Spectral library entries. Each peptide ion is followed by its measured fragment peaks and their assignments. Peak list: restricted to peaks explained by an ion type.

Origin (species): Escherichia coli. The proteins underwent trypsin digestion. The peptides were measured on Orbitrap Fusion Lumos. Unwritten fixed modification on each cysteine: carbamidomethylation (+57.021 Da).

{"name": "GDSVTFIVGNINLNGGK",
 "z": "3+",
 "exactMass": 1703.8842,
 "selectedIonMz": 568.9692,
 "ms2": {"147.113": [168, "y1"], "173.055": [141, "b2"], "187.108": [122, "y2-NH3"], "242.077": [177, "b3-H2O"], "260.088": [159, "b3"], "261.156": [203, "y3"], "362.207": [243, "TFI internal"], "375.198": [334, "y4"], "488.282": [333, "y5"], "585.299": [181, "y6-NH3"], "589.261": [142, "b6-H2O"], "602.325": [925, "y6"], "702.346": [162, "b7-H2O"], "715.408": [280, "y7"], "829.451": [218, "y8"], "869.447": [259, "y9-NH3"], "886.473": [999, "y9"], "985.541": [554, "y10"]}}
How sure: 0.99

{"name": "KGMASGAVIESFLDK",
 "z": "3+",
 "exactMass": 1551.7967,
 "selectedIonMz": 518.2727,
 "ms2": {"130.086": [56, "y1-NH3"], "147.113": [116, "y1"], "185.165": [85, "VI-CO internal"], "207.113": [51, "SF-CO internal"], "213.160": [30, "VI internal"], "215.139": [144, "IE-CO internal"], "235.107": [64, "SF internal"], "243.134": [121, "IE internal"], "262.140": [306, "y2"], "346.140": [97, "ESF-H2O internal"], "364.150": [85, "ESF internal"], "375.224": [200, "y3"], "376.186": [36, "FLD internal"], "388.202": [59, "b4"], "426.229": [32, "y7(2+)"], "463.219": [36, "SFLD internal"], "475.233": [36, "b5"], "477.235": [52, "IESF internal"], "514.245": [34, "b6-H2O"], "522.292": [155, "y4"], "532.254": [203, "b6"], "575.297": [82, "a7"], "585.282": [80, "b7-H2O"], "603.292": [927, "b7"], "609.325": [513, "y5"], "674.366": [152, "a8"], "684.349": [66, "y13(2+)"], "702.360": [999, "b8"], "720.356": [196, "y6-H2O"], "738.367": [824, "y6"], "815.444": [133, "b9"], "851.450": [472, "y7"], "950.517": [47, "y8"]}}
How sure: 0.99